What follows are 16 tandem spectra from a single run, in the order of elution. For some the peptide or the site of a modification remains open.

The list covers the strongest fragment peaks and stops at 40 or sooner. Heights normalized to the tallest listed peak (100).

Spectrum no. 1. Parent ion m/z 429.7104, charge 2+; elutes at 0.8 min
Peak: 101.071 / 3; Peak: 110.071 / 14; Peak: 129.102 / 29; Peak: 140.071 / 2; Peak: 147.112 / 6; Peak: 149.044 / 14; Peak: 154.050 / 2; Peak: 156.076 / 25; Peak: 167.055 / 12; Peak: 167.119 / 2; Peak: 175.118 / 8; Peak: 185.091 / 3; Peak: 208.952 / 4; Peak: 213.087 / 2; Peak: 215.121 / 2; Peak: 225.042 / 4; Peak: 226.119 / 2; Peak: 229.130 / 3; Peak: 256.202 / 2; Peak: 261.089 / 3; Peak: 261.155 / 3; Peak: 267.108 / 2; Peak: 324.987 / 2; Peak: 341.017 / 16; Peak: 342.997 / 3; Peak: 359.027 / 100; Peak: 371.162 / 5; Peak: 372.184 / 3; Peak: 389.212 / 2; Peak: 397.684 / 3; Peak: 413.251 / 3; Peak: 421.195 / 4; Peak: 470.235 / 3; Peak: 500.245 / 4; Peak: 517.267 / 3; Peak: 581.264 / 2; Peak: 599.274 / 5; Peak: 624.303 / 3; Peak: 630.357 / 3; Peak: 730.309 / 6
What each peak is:
  101.071 imm(Q)
  110.071 imm(H)
  156.076 y1
  267.108 y2-NH3
  371.162 y3
  421.195 prec-NH3^2
  470.235 y4
  581.264 y5-H2O
  599.274 y5
  730.309 y6
Proposed sequence: KMEVSQH (firm)
Mass error: -0.3 ppm

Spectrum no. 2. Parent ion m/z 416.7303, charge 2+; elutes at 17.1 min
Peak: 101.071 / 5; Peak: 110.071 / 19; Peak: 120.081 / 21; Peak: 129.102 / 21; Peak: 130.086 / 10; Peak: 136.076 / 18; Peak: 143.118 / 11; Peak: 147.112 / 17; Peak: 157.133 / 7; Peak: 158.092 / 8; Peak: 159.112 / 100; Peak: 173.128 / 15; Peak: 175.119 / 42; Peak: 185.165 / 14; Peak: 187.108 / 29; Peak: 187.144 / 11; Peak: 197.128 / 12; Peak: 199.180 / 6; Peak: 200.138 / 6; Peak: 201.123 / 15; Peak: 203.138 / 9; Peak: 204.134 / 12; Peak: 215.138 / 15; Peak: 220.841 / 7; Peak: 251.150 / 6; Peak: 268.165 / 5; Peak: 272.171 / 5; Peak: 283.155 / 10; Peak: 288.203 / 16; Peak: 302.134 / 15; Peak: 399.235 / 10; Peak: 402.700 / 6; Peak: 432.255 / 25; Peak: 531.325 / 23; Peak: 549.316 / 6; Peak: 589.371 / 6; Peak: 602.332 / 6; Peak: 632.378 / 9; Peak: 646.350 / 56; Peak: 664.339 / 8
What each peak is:
  158.092 y1-NH3
  159.112 a2
  173.128 internal SL-CO
  175.119 y1
  187.108 b2
  201.123 internal SL
  288.203 y2
  302.134 b3
  432.255 y4
  531.325 y5
  646.350 y6
Proposed sequence: SVDVGSLR (fair); SVDERVK (speculative)
Another sequence also explains some of the peaks.

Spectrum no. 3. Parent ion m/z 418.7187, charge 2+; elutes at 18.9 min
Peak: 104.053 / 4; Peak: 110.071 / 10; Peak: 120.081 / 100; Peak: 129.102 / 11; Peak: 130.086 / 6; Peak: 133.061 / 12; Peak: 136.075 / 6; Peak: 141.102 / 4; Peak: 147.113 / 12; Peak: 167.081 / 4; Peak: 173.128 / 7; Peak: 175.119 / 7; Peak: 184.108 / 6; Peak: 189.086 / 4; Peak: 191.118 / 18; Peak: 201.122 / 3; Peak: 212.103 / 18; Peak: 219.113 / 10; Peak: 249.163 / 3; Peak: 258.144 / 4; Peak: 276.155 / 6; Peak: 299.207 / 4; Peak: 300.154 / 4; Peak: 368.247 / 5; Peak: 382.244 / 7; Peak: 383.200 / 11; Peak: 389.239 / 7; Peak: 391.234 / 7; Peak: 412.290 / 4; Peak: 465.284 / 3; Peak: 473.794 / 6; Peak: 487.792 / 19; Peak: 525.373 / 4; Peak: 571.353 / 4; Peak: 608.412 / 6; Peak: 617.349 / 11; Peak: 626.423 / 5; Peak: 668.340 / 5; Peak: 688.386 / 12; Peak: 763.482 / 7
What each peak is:
  120.081 imm(F)
  129.102 y1-H2O
  130.086 y1-NH3
  136.075 imm(Y)
  141.102 a2
  147.113 y1
  383.200 y6^2
  391.234 y3
  668.340 y5
Proposed sequence: APNYPFK (fair); ISDMIEK via the M+1 peak (speculative)
Another sequence also explains some of the peaks.

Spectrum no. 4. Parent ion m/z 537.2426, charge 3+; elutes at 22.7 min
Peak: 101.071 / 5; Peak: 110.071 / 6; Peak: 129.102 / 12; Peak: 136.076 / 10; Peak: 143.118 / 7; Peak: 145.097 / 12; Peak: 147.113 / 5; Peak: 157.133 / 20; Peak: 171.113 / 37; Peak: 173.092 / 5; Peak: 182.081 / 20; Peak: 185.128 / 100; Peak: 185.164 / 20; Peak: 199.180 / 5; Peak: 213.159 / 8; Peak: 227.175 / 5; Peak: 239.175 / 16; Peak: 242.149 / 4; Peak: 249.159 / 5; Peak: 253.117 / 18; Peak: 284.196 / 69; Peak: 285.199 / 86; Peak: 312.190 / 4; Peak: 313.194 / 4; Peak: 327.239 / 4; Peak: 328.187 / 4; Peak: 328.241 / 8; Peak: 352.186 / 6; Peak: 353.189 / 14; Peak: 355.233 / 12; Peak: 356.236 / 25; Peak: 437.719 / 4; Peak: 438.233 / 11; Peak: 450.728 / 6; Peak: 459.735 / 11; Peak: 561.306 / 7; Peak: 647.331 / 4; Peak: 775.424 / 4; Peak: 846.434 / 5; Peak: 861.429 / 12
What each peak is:
  110.071 imm(H)
  129.102 y1-H2O
  136.076 imm(Y)
  145.097 a2
  147.113 y1
  173.092 b2
Proposed sequence: TAGEHFELNEDGYK (speculative)

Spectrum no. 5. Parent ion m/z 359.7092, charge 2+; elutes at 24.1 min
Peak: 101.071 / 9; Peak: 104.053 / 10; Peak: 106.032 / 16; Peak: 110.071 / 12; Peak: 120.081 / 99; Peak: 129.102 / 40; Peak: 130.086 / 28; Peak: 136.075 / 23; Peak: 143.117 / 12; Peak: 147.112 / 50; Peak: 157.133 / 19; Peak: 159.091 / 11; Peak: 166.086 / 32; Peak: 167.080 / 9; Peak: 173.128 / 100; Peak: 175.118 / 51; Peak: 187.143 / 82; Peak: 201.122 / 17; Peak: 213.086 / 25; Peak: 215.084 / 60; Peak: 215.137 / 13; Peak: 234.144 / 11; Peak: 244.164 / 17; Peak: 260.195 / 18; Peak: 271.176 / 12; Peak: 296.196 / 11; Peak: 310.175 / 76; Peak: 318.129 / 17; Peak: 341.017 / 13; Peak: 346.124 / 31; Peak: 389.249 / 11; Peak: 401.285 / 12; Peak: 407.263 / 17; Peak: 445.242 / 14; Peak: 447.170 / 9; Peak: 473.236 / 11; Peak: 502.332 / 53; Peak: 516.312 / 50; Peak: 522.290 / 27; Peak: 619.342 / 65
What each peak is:
  129.102 y1-H2O
  130.086 y1-NH3
  147.112 y1
  445.242 a5
  473.236 b5
  502.332 y5
Proposed sequence: TDGKAVK (tentative)

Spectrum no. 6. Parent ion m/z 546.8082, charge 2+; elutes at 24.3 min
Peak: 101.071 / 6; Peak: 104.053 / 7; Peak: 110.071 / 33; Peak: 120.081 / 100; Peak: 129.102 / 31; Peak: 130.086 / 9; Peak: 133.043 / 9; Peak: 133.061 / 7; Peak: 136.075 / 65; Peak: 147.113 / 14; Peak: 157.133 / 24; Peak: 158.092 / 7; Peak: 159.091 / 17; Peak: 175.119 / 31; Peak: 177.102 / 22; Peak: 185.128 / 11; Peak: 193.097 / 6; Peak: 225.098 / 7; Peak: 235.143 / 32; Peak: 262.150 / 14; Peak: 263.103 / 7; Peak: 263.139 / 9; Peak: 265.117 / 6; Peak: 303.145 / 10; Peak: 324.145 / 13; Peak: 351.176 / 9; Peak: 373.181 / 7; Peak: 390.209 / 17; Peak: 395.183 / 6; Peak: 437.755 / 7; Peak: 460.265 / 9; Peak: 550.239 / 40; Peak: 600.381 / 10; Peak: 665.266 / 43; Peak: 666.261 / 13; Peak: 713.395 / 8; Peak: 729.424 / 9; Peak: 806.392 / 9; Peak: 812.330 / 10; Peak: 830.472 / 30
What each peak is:
  136.075 imm(Y)
  158.092 y1-NH3
  175.119 y1
  235.143 a2
  263.139 b2
  600.381 y5
  729.424 y6
  830.472 y7
Proposed sequence: VYTEVNVIR (firm)
Mass error: +4.0 ppm

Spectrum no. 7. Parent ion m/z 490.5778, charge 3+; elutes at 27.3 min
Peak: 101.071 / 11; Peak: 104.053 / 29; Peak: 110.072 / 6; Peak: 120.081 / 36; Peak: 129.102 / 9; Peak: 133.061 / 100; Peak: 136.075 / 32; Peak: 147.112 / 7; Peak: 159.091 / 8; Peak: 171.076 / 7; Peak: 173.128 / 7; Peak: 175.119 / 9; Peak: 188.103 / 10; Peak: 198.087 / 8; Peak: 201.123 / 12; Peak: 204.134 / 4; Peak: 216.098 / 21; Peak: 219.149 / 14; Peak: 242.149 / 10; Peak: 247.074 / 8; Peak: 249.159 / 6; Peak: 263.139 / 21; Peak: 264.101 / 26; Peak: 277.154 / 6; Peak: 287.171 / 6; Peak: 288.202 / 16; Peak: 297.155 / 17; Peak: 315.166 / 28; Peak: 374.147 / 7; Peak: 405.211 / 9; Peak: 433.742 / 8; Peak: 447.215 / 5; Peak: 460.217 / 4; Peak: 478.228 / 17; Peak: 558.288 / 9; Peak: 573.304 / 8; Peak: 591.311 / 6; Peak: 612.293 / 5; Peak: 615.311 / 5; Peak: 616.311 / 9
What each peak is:
  101.071 imm(Q)
  110.072 imm(H)
  120.081 imm(F)
  129.102 y1-H2O
  147.112 y1
  159.091 imm(W)
  204.134 y2
  219.149 a2
  315.166 y3-NH3
  558.288 y5
  612.293 y10^2
Proposed sequence: VFWNVHEPEQGK (fair)

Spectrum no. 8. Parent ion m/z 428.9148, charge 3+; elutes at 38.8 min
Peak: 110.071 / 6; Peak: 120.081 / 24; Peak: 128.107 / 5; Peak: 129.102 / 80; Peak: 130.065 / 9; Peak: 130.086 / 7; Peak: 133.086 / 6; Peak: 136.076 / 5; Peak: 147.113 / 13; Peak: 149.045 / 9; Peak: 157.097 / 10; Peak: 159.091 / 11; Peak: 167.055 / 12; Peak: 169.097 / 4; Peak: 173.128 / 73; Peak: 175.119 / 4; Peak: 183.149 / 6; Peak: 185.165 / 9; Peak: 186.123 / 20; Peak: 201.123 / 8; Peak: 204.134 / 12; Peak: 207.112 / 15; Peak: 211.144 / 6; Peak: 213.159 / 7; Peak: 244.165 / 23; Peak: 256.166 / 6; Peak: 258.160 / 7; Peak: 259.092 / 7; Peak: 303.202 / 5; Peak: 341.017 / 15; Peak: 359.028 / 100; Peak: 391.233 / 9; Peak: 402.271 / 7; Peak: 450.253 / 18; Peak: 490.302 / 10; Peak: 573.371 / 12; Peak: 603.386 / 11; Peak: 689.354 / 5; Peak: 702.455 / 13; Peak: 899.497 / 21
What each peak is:
  129.102 y1-H2O
  130.086 y1-NH3
  147.113 y1
  159.091 imm(W)
  173.128 a2
  201.123 b2
  450.253 y7^2
  689.354 y5
  899.497 y7
Proposed sequence: SIGKPLDQWLK (fair)

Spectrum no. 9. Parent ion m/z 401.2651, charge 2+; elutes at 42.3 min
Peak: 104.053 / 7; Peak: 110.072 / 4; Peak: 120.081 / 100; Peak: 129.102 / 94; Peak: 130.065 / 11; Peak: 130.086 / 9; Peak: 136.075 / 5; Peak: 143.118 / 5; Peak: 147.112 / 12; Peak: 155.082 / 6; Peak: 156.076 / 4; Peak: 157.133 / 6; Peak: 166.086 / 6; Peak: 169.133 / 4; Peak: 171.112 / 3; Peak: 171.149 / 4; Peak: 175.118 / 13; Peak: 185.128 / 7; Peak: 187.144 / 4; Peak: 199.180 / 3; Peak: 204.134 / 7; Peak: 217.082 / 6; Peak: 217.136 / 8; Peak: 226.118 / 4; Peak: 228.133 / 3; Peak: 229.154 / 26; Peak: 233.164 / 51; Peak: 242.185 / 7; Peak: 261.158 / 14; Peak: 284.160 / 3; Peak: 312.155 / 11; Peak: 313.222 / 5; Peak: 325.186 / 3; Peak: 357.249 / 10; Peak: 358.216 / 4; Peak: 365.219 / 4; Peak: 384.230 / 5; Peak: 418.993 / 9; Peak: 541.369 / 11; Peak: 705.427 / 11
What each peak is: none
Proposed sequence: unassigned

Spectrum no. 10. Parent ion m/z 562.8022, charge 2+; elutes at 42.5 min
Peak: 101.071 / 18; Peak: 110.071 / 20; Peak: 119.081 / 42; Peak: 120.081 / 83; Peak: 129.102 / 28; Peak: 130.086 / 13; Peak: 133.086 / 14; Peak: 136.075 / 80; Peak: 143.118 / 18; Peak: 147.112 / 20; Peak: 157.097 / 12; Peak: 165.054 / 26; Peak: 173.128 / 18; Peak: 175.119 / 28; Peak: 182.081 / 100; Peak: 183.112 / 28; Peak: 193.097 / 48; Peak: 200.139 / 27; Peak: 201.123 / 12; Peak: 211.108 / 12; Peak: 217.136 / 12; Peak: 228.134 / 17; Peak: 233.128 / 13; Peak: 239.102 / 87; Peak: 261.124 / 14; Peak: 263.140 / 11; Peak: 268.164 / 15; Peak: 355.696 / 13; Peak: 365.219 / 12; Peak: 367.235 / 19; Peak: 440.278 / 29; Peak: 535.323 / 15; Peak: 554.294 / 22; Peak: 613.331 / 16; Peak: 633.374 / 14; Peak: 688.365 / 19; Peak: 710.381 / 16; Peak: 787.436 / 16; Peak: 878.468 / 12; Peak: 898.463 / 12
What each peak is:
  136.075 imm(Y)
  182.081 y1
  233.128 a2
  239.102 y2
  261.124 b2
  268.164 internal PVA
  367.235 internal PVAV
  554.294 prec-NH3^2
  613.331 b6-H2O
  688.365 b7
  787.436 b8
Proposed sequence: YPVAVTGVVGY (firm)
Mass error: -1.3 ppm

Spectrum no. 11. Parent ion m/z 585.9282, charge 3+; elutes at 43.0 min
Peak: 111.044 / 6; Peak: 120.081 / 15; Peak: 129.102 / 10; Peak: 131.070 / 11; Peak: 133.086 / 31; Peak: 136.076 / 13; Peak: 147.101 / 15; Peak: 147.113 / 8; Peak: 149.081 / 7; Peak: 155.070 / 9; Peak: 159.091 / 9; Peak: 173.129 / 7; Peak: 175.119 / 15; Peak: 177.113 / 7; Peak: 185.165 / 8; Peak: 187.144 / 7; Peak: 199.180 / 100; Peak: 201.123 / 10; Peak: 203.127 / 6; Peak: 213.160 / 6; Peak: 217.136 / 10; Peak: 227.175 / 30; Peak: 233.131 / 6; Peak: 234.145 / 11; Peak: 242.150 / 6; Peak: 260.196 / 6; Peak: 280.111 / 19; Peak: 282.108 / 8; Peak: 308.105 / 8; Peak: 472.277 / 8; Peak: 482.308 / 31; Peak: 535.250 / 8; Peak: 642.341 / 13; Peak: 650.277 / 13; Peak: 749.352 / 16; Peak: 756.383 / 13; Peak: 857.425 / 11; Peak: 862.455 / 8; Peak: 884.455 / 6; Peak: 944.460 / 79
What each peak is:
  129.102 y1-H2O
  147.113 y1
  159.091 imm(W)
  234.145 y2
  535.250 y4
  650.277 y5
  749.352 y6
Proposed sequence: SPSW(diox)TTDSLVDWDSK (speculative)

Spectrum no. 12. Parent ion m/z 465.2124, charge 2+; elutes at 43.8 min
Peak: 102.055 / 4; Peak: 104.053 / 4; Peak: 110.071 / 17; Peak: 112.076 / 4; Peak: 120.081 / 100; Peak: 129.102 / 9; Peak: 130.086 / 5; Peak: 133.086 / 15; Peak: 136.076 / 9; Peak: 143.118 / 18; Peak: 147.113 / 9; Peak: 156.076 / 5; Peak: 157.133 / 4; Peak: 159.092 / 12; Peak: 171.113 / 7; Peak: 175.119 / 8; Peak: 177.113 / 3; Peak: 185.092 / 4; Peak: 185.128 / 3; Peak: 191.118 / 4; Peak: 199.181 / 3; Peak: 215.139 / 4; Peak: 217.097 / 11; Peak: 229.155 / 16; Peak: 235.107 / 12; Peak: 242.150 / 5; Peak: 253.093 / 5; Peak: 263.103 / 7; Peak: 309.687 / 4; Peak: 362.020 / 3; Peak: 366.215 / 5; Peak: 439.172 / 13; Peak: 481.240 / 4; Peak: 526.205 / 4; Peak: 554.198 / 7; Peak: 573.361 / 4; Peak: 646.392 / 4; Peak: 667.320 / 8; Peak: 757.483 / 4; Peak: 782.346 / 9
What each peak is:
  110.071 imm(H)
  120.081 imm(F)
  159.092 imm(W)
  229.155 y2
  235.107 a2
  253.093 internal DH
  263.103 b2
  366.215 y3
  439.172 internal WDH
  481.240 y4
  554.198 internal DWDH
  667.320 y5
  782.346 y6
Proposed sequence: FDWDHPL (firm)
Mass error: +2.5 ppm

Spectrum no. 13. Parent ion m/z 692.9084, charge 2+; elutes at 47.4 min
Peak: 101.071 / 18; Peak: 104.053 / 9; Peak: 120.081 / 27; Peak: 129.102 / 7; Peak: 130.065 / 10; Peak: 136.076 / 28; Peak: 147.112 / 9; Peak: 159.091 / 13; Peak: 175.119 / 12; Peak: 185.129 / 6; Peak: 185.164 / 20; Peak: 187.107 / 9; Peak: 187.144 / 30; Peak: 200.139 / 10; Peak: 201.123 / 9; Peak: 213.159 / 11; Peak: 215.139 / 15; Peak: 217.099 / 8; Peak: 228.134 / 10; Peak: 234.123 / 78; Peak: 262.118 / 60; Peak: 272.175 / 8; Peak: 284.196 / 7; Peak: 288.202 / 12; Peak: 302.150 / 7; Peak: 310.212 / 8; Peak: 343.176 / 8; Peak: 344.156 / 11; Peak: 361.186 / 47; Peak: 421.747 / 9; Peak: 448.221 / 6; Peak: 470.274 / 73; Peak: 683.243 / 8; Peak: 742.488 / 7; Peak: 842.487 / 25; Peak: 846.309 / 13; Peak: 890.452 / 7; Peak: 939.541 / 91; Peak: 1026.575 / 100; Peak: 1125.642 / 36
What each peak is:
  129.102 y1-H2O
  147.112 y1
  187.144 a2
  200.139 y2-H2O
  201.123 y2-NH3
  215.139 b2
  742.488 y8
Proposed sequence: TLEADIVIVGVGAK (speculative); RGLLDSAREVIR (speculative)
Another sequence also explains some of the peaks.

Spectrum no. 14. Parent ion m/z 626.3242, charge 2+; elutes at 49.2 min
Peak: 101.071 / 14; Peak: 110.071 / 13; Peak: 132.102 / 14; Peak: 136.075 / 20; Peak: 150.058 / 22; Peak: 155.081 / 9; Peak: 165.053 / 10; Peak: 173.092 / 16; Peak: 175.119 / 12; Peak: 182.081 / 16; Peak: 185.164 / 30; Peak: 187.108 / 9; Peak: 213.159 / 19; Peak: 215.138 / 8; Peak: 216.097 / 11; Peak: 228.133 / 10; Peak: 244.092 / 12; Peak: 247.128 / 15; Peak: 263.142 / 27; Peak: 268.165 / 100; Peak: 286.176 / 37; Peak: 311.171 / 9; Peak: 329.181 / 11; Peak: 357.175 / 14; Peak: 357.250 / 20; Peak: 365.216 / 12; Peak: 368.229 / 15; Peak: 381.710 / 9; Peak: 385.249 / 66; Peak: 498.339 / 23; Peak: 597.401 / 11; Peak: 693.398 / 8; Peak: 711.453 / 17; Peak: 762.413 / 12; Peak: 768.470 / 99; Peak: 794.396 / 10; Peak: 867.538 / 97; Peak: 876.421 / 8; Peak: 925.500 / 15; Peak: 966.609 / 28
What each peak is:
  101.071 a2
  150.058 y1
  263.142 y2
  876.421 b9
Proposed sequence: GAANFTSQVIIM (fair)

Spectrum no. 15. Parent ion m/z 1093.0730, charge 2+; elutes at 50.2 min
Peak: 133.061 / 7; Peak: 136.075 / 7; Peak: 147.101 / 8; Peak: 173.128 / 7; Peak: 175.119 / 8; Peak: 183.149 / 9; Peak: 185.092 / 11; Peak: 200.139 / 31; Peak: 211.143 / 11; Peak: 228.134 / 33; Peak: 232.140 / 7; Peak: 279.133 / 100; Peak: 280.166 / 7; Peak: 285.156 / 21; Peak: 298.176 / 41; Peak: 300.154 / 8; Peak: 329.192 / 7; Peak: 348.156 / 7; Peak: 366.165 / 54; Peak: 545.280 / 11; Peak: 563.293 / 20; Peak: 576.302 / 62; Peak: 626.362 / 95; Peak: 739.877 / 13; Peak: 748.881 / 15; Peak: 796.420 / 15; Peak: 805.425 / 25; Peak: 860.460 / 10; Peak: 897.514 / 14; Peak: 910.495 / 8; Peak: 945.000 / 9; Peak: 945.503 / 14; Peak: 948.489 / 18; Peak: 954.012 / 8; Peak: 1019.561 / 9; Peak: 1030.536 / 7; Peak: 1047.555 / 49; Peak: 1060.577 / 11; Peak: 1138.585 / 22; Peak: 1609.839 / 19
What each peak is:
  136.075 imm(Y)
  183.149 internal IP-CO
  185.092 internal SP
  200.139 a2
  211.143 internal IP
  228.134 b2
  279.133 y2
  280.166 internal PLS-H2O
  285.156 b3
  298.176 internal PLS
  348.156 y3-H2O
  366.165 y3
  563.293 internal PGHGTI
  576.302 y5
  739.877 b15-H2O^2
  748.881 b15^2
  796.420 b16-H2O^2
  805.425 b16^2
  910.495 b18^2
  945.000 b19-H2O^2
  945.503 b19-NH3^2
  948.489 b9
  954.012 b19^2
  1019.561 a10
  1030.536 b10-NH3
  1047.555 b10
  1138.585 y11
  1609.839 b16
Proposed sequence: NIGLGLDQHVPGHGTIPLSPY (good)
Mass error: -0.6 ppm

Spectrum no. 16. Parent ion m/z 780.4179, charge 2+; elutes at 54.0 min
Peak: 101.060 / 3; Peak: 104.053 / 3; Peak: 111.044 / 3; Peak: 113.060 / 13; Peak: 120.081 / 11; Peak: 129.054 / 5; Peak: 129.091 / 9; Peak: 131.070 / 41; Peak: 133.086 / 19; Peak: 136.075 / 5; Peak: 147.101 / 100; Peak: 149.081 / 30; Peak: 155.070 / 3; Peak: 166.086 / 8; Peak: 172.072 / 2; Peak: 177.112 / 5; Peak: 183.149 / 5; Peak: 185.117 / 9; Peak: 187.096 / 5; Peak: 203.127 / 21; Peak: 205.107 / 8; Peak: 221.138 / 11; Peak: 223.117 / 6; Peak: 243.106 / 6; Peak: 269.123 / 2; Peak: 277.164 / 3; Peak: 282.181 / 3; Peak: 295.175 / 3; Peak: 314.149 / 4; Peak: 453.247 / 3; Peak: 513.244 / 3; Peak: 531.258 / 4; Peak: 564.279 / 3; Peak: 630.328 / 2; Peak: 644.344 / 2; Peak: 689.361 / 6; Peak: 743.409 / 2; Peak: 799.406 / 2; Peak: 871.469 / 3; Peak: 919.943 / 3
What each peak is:
  104.053 imm(M)
  120.081 imm(F)
  166.086 y1
  314.149 b3-H2O
  513.244 b5-H2O
  531.258 b5
  644.344 b6
  689.361 y7
  743.409 b7
  871.469 b8
Proposed sequence: ISMAQLVQPIANGAF (good)
Mass error: +2.2 ppm

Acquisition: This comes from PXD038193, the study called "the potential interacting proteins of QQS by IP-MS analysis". The sample derives from Arabidopsis thaliana. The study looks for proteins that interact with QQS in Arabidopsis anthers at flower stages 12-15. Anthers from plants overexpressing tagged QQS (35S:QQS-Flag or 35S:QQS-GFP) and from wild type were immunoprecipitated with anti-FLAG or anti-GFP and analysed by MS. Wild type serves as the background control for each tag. Experimental condition: material: anthers; time: flower stage 12-15; genotype: QQS overexpression (35S:QQS-GFP); extract: anti-GFP immunoprecipitation. Proteolytic enzyme: trypsin. Instrument used: LTQ. Fragmentation used: HCD.